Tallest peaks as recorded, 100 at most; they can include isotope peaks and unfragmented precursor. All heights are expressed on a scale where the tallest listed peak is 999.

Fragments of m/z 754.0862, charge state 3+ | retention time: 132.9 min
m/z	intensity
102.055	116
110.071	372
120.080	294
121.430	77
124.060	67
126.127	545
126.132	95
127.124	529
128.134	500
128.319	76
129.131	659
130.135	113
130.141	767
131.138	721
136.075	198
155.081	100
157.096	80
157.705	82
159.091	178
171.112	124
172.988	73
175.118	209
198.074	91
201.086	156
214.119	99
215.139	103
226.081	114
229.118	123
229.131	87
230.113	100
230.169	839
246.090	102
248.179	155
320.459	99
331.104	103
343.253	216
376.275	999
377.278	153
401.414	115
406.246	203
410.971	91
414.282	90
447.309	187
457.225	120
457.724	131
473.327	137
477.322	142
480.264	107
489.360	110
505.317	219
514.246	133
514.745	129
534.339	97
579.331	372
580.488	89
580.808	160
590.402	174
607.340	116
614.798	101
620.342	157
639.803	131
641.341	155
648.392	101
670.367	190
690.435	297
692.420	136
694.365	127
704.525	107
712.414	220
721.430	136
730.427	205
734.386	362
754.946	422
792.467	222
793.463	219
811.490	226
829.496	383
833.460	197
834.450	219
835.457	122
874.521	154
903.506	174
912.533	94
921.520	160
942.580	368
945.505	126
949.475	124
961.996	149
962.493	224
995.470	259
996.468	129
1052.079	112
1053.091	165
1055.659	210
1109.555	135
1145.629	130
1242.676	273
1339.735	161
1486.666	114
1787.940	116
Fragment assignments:
y1+: 376.275
y2+: 505.317
y3+: 620.342
y4+: 734.386
y5+: 833.460
y6+: 962.493
b1+: 343.253
b5+: 730.427
b6+: 829.496
b7+: 942.580
b8+: 1055.659
b5-H2O+: 712.414
b6-H2O+: 811.490
immonium E: 102.055
whole tag: 230.169
reporter ion: 126.127
reporter ion: 126.132
reporter ion: 127.124
reporter ion: 128.134
reporter ion: 129.131
reporter ion: 130.135
reporter ion: 130.141
reporter ion: 131.138
y1+ isotope: 377.278
Leading candidate: [TMT6plex]-IQSATVLLNEEVNDEK[TMT6plex]
P(correct): 0.99
Mods: a TMT 6/10/11-plex tag on the N-terminus and a TMT 6/10/11-plex tag on K16; Theoretical neutral mass: 2259.2364 Da; Mass error: +0.2 ppm; Intensity explained: 45%; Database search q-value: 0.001; From protein: FIST C-domain domain-containing protein (UBE2Q2, A0ABI7YB17); Location: 291-306; Species: Felis catus; Order not shown by the fragments: Q2-T5, N9-E10

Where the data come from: The origin of the sample is Felis catus. Sample conditions: material: kidney cortex. Protease used: trypsin. MS used: Orbitrap Fusion Lumos.